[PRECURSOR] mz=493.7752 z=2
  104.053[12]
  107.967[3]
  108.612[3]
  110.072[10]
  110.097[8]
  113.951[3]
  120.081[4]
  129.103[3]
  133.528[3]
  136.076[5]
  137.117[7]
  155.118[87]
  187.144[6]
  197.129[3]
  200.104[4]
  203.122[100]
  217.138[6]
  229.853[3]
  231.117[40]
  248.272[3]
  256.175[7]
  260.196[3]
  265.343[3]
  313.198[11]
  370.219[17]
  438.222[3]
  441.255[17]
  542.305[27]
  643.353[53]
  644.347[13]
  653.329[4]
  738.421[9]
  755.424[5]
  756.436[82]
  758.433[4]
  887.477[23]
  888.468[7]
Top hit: VMLTTAGGTK(+8.01)
ID confidence: firm, 99%
Modified residues: a heavy SILAC label on K10 | Calculated monoisotopic mass: 985.5358 Da | Precursor error: +0.1 ppm | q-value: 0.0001 | Source protein: Unconventional myosin-VI (MYO6, Q9UM54) | Location: 394-403 | Species: Homo sapiens
Fragment annotation: imm. M (104.053), y1-H2O+ (137.117), a2+ (203.122), b2+ (231.117), y2+ (256.175), y3+ (313.198), y4+ (370.219), y5+ (441.255), y6+ (542.305), y7+ (643.353), y8-H2O+ (738.421), y8+ (756.436), y9+ (887.477)

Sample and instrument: Sample from Homo sapiens. Sample conditions: strain: MKN-74; material: cells; health: stomach cancer; fraction: fraction 7. The proteins underwent trypsin digestion. Peptides were fragmented with HCD and the spectra were recorded on Q Exactive.